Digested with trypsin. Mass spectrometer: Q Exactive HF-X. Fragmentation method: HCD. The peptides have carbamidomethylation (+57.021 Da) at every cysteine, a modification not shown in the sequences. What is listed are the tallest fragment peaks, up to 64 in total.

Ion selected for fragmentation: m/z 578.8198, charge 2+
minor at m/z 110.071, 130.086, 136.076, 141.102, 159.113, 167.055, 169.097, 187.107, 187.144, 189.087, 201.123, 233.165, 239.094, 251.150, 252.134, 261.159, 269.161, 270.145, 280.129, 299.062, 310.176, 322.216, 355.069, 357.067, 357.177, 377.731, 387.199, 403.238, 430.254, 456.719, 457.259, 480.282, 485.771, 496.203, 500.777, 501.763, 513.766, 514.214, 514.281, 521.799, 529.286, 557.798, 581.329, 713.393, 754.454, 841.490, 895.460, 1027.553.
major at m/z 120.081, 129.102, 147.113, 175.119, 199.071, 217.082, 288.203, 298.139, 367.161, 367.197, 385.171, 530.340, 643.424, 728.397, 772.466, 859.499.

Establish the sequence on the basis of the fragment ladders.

Taking the precursor at m/z 578.8198 with its charge of 2+, we get a neutral mass of 1155.625 Da.

y series, reading in from the C-terminus, initial value water plus a proton (19.018):
y1 175.119: +156.101 = R
y2 288.203: +113.084 = L/I
y ion 530.340: +242.137 = a gap that may be E + L/I, or K + N (this step gives no order)
y ion 643.424: +113.084 = L/I
y ion 772.466: +129.042 = E
y ion 859.499: +87.033 = S
From the last y ion to the intact peptide (MH+): 297.13 = a gap, not read here

Series: b; read from: N-terminus; start: a proton (1.007):
b ion 199.071: +198.064 = a gap, not read here
b ion 298.139: +99.068 = V
b ion 385.171: +87.032 = S
b ion 514.214: +129.043 = E

These steps get as far as <198.064>VSEL<242.137>LR, leaving the gaps open. Leu and Ile weigh the same, so both are written L.

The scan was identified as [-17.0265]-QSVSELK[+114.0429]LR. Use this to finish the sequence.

The gap of 198.064 is [-17.0265]-QS, calculated 198.064.
The gap of 242.137 is K[+114.0429], calculated 242.138.
Calculated mass 1155.625 Da; observed 1155.625 Da.

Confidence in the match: confident, 99%
Peak annotations:
mz,ion
175.12,y1 +R
288.20,y2 +L
530.34,y3 +K[+114.0429]
643.42,y4 +L
322.22,y4 2+
772.47,y5 +E
859.50,y6 +S
430.25,y6 2+
199.07,b2 +[-17.0265]-QS
298.14,b3 +V
385.17,b4 +S
514.21,b5 +E
754.45,y5-H2O
377.73,y5-H2O 2+
841.49,y6-H2O
280.13,b3-H2O
367.16,b4-H2O
496.20,b5-H2O
270.15,a3
357.18,a4
159.11,SV-CO internal
169.10,SV-H2O internal
187.11,SV internal
189.09,SE-CO internal
217.08,SE internal